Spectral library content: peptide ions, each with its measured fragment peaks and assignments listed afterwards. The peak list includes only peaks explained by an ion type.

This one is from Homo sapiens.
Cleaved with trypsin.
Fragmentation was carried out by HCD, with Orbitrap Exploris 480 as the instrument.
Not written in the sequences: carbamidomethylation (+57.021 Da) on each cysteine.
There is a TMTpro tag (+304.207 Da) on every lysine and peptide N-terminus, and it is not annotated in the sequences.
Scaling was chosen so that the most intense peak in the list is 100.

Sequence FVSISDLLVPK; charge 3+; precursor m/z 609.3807
173.128/3 "int. SI-CO" | 183.113/1 "int. SI-H2O" | 201.123/4 "int. SI" | 203.066/2 "int. SD" | 270.144/4 "int. SIS-H2O" | 274.690/24 "y2++" | 288.154/1 "int. SIS" | 298.139/2 "int. ISD-H2O" | 305.214/5 "intact tag" | 316.150/2 "int. ISD"
424.287/1 "a1+" | 451.319/22 "y1+" | 452.282/10 "b1+" | 530.360/1 "y2-H2O+" | 548.372/100 "y2+" | 551.350/19 "b2+" | 620.372/24 "b3-H2O+" | 638.382/33 "b3+" | 647.440/7 "y3+" | 723.473/1 "a4+"
733.456/5 "b4-H2O+" | 751.466/9 "b4+" | 760.523/1 "y4+" | 820.488/2 "b5-H2O+" | 838.498/4 "b5+" | 935.512/3 "b6-H2O+" | 953.525/87 "b6+" | 1038.615/2 "a7+" | 1066.609/20 "b7+" | 1179.694/3 "b8+"
Confidence in the match: 0.99

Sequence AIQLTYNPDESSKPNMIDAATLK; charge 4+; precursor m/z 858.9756
136.075/66 "immonium Y" | 212.102/12 "int. NP" | 278.114/7 "int. YN" | 305.214/28 "intact tag" | 342.129/11 "int. PDE" | 343.144/9 "int. PNM" | 376.251/27 "b1+" | 451.319/100 "y1+" | 489.335/42 "b2+" | 564.403/41 "y2+"
571.253/8 "int. PNMID" | 607.372/6 "int. SSK" | 617.393/76 "b3+" | 647.439/6 "y3-H2O+" | 665.450/45 "y3+" | 730.479/43 "b4+" | 736.416/6 "int. ESSK" | 736.488/22 "y4+" | 775.757/10 "y16+++" | 807.524/18 "y5+"
813.518/33 "b5-H2O+" | 831.528/39 "b5+" | 922.551/26 "y6+" | 948.494/20 "int. PDESSK" | 976.575/14 "b6-H2O+" | 992.572/10 "y13++" | 994.589/14 "b6+" | 1020.050/6 "b13-NH3++" | 1028.562/10 "b13++" | 1035.639/7 "y7+"
1057.098/7 "y14++" | 1080.640/6 "a7+" | 1108.630/37 "b7+" | 1114.607/8 "y15++" | 1163.131/19 "y16++" | 1377.775/11 "y10+"
Confidence in the match: 0.99

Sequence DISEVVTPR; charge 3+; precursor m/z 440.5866
112.087/4 "immonium R-NH3" | 158.092/7 "y1-NH3+" | 173.128/6 "int. IS-CO" | 175.119/27 "y1+" | 183.113/6 "int. IS-H2O" | 189.087/5 "int. SE-CO" | 199.071/12 "int. SE-H2O" | 201.123/11 "int. IS" | 217.081/11 "int. SE" | 255.145/34 "y2-NH3+"
272.171/27 "y2+" | 305.214/60 "intact tag" | 356.193/4 "y3-NH3+" | 373.219/38 "y3+" | 420.241/100 "b1+" | 454.278/10 "y4-H2O+" | 472.287/64 "y4+" | 505.330/9 "a2+" | 533.325/38 "b2+" | 571.355/28 "y5+"
602.346/33 "b3-H2O+" | 620.356/23 "b3+" | 682.386/4 "y6-H2O+" | 700.398/10 "y6+" | 721.403/12 "a4+" | 731.387/7 "b4-H2O+" | 749.399/42 "b4+"
Confidence in the match: 0.99

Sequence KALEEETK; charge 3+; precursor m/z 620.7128
305.214/100 "intact tag" | 369.262/25 "b1++" | 404.779/32 "b2++" | 451.319/71 "y1+" | 461.323/28 "b3++" | 525.844/32 "b4++" | 552.366/54 "y2+" | 590.364/33 "b5++" | 614.708/20 "prec-H2O+++" | 654.887/27 "b6++"
681.410/24 "y3+" | 737.518/23 "b1+" | 810.453/48 "y4+" | 939.492/36 "y5+" | 1052.575/28 "y6+" | 1123.612/64 "y7+"
Confidence in the match: 0.99